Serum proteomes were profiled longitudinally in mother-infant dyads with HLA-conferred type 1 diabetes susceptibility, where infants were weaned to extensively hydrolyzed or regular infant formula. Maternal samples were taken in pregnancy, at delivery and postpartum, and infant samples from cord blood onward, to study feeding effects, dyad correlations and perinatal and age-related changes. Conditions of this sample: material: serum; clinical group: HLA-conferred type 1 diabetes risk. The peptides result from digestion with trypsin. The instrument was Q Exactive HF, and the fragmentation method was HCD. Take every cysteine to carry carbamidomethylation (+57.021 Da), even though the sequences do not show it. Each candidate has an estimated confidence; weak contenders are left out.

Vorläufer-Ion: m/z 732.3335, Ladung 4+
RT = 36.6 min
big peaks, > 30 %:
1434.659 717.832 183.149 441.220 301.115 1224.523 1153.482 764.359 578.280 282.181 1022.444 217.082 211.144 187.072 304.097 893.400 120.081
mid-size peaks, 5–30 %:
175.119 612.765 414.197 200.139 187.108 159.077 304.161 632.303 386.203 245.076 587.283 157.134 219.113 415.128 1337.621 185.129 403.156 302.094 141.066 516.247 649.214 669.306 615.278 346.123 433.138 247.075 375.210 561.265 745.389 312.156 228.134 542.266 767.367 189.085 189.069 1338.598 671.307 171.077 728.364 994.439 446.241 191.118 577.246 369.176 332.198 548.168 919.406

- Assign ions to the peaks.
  {"175.119": "y1 +R", "304.161": "y2 +E", "441.220": "y3 +H", "578.280": "y4 +H", "764.359": "y5 +W", "893.400": "y6 +E", "1022.444": "y7 +E", "1153.482": "y8 +M", "577.246": "y8^2", "1224.523": "y9 +A", "612.765": "y9^2", "669.306": "y10^2 +L", "1434.659": "y11 +P", "717.832": "y11^2", "767.367": "y12^2 +V", "187.072": "b2 +GE", "301.115": "b3 +N", "414.197": "b4 +L", "561.265": "b5 +F", "632.303": "b6 +A", "745.389": "b7 +I", "615.278": "b6-NH3", "728.364": "b7-NH3", "159.077": "a2", "386.203": "a4", "157.134": "int AI-CO", "183.149": "int PL-CO", "185.129": "int AI", "189.069": "int GM", "189.085": "int TD-CO", "191.118": "int FA-CO", "200.139": "int NL-CO", "211.144": "int PL", "217.082": "int TD", "219.113": "int FA", "228.134": "int NL", "245.076": "int DE", "247.075": "int MD", "282.181": "int PLA", "304.097": "int GMD", "312.156": "int DVP", "332.198": "int LFA", "346.123": "int TDE", "433.138": "int DEGM", "446.241": "int NLFA", "542.266": "int PLAME", "671.307": "int PLAMEE", "120.081": "Imm-F"}

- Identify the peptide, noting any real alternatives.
  GENLFAITDEGMDVPLAMEEWHHER (confidence 99%)

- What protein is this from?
  Peptidase inhibitor 16 (PI16, Q6UXB8), residues 86 to 110.